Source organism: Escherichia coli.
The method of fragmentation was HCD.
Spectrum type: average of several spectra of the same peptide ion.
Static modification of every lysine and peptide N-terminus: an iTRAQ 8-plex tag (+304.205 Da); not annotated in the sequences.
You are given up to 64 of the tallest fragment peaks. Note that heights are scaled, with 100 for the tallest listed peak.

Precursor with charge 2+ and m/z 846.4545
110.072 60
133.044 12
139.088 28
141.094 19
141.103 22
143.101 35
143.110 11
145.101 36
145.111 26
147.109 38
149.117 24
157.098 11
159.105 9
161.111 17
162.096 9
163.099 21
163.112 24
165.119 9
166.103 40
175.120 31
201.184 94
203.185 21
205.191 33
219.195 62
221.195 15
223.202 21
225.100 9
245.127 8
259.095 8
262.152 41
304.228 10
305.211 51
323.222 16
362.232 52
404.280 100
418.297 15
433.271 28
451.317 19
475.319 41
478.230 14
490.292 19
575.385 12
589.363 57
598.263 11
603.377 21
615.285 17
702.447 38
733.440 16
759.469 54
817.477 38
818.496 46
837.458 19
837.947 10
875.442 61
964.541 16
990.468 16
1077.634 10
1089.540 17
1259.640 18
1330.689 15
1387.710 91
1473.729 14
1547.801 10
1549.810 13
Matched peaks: 175.12 y(1) +R | 262.15 y(2) +S | 478.23 y(4) +SE | 615.29 y(5) +H | 875.44 y(7) +FI | 990.47 y(8) +D | 1089.54 y(9) +V | 1259.64 y(11) +GL | 1330.69 y(12) +A | 362.23 b(1) +G | 433.27 b(2) +A | 490.29 b(3) +G | 603.38 b(4) +L | 702.45 b(5) +V | 817.48 b(6) +D | 964.54 b(7) +F | 1077.63 b(8) +I | 245.13 y(2)-NH3 | 598.26 y(5)-NH3 | 575.39 a(4) | 837.46 prec-H2O^2+ | 837.95 prec-NH3^2+ | 110.07 imm(H) | 305.21 intact tag
First choice: GAGLVDFIHSESR
Probability correct: 0.99
Mods: only the fixed ones
Elemental formula: C67[13C]7H118N21[15N]O23
Calculated monoisotopic mass: 1690.8945 Da
Share of listed intensity explained: 35%
Taxon: Escherichia coli
Residues the ladder does not order: S10-E11